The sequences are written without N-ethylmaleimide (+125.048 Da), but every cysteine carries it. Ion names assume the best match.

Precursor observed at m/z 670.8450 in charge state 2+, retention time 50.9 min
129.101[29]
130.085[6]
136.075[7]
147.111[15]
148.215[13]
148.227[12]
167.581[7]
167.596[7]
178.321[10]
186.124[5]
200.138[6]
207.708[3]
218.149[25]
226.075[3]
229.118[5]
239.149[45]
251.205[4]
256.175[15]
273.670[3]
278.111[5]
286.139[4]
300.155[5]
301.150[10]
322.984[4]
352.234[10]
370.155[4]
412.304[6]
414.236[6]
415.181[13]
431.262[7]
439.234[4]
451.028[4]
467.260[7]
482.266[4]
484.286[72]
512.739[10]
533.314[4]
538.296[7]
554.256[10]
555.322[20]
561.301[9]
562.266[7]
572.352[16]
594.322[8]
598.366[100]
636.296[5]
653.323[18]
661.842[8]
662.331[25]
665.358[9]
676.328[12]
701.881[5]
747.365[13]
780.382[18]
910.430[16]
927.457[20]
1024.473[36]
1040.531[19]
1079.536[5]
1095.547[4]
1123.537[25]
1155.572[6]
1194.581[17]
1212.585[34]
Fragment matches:
147.111 → y1
218.149 → y2
431.262 → y4
594.322 → y5
665.358 → y6
780.382 → y7
927.457 → y8
1040.531 → y9
1155.572 → y10
1212.585 → y11
186.124 → b2
301.150 → b3
414.236 → b4
561.301 → b5
676.328 → b6
747.365 → b7
910.430 → b8
1024.473 → b9
512.739 → b9++
1123.537 → b10
562.266 → b10++
1194.581 → b11
129.101 → y1-H2O
130.085 → y1-NH3
200.138 → y2-H2O
1095.547 → a10
661.842 → p-H2O++
662.331 → p-NH3++
229.118 → internal DL
278.111 → internal YN
286.139 → internal GDL
136.075 → Y immonium
Peptide call: KGDLFDAYNVAK (prob. 0.99)
Formula: C61H93N15O19; Calculated mass: 1339.6772 Da; Backbone bonds with an ion: 11 of 11; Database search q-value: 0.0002; From protein: BY PROTMAP: gi|472586535|gb|EMS24054.1| PWWP domain contaning protein [Rhodosporidium toruloides NP11] gi|647397938|emb|CDR41385.1| RHTO0S06e01376g1_1 [Rhodosporidium toruloides] (FGENESH: predicted gene_2.57, A0A0K3C8S0); Position in protein: 98-109; Protein's organism: Rhodotorula toruloides; Observed mass: 1339.675 Da; Order taken from the database: none

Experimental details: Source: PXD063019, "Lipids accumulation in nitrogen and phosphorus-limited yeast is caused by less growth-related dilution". Organisms in this study: Yarrowia lipolytica and Rhodotorula toruloides. The sample: strain: IFO0880; material: cells; method: label-free data-dependent acquisition, Orbitrap Fusion Lumos. Enzymatic digestion was performed using trypsin. The data were collected using HCD fragmentation.